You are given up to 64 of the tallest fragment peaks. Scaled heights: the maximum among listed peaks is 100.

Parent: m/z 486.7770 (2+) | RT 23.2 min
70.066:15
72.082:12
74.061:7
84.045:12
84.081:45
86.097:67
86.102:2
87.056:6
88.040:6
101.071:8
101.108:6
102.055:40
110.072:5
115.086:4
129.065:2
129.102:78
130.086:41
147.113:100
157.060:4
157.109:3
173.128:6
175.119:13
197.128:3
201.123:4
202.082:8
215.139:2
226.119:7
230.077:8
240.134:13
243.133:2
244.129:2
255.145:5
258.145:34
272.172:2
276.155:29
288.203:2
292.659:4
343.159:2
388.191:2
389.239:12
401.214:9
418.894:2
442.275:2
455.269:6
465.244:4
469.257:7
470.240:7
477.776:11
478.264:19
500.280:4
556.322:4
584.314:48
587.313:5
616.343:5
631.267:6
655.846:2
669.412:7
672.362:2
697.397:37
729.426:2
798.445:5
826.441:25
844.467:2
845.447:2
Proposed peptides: {"RINAEIEK": "fairly confident"}
Theoretical neutral mass: 971.5400 Da
Backbone bonds with an ion: 4 of 7
Annotation: imm. E-H2O 84.045 | imm. K-NH3 84.081 | imm. L/I 86.097 | imm. N 87.056 | imm. K 101.108 | imm. E 102.055 | y1-H2O 129.102 | y1-NH3 130.086 | y1 147.113 | EI-CO internal 215.139 | EI internal 243.133 | y2-H2O 258.145 | y2 276.155 | b5++ 292.659 | y3 389.239 | b4 455.269 | precursor-H2O++ 477.776 | precursor-NH3++ 478.264 | a5 556.322 | b5 584.314 | b6 697.397 | a7 798.445 | b7 826.441

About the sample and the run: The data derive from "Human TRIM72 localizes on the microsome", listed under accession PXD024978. The sample derives from Homo sapiens. The study asks which vesicles human TRIM72 binds when it is overexpressed in cells. Strep-tagged human TRIM72 was expressed in HEK293T cells and affinity purified, and the microvesicle-containing size exclusion fraction was profiled by proteomics, followed by gene ontology analysis. There is one run and no group comparison. Sample conditions: strain: HEK293T; material: TRIM72-bound microvesicle fraction (size exclusion chromatography); genotype: overexpression of 2xStrep-tagged human TRIM72; time: 48 h after transfection; extract: streptactin affinity purification and size exclusion fraction, FASP digest. Proteolysis: trypsin. Mass spectrometer Q Exactive, fragmentation HCD.